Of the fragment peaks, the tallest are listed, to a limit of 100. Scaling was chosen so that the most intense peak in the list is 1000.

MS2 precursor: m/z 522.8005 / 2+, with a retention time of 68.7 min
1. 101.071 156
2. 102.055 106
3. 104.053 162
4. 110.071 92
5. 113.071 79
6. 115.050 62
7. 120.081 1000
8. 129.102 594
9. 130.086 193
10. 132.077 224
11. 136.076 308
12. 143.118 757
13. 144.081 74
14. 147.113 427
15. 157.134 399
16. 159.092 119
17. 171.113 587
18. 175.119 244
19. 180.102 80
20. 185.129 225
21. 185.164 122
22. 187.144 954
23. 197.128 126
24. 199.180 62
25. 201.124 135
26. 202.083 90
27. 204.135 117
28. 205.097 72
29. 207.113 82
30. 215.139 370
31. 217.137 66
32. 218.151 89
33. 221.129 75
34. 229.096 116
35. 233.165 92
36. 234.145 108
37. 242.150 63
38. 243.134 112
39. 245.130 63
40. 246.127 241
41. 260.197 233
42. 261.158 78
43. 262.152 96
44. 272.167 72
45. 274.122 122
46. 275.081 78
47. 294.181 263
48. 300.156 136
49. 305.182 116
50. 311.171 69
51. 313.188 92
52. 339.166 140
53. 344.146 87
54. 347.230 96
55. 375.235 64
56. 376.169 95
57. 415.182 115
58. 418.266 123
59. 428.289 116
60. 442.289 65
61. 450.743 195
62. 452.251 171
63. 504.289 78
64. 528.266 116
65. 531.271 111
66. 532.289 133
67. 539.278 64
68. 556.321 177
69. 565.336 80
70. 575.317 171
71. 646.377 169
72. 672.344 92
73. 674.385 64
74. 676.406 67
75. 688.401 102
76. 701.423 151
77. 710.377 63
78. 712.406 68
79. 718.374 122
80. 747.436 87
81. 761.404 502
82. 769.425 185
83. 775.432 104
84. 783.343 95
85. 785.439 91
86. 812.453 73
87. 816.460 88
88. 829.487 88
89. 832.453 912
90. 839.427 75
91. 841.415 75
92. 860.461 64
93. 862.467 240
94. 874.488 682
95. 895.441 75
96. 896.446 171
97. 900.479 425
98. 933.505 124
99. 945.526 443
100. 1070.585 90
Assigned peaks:
143.12	a2
874.49	y8
129.10	y1-18
171.11	b2
761.40	y7
945.53	y9
147.11	y1
130.09	y1-17
646.38	y6
300.16	int. ALD
418.27	y4
415.18	int. ALDD
234.15	y2
347.23	y3
344.15	int. LDD
Hits:
1) VALDDIALSK, high
Mods: none
Molecular formula: C46H81N11O16
Theoretical neutral mass: 1043.5863 Da
Error: +0.2 ppm
Backbone bonds with an ion: 8 of 9
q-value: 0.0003
Neutral mass: 1043.586 Da
Order not shown by the fragments: D5-I6

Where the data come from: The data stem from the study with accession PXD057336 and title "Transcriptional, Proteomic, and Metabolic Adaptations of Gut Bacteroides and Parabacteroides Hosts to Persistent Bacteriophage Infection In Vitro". Enzyme used for proteolysis: trypsin. Fragmentation was carried out by HCD, with Orbitrap Exploris 480 as the instrument.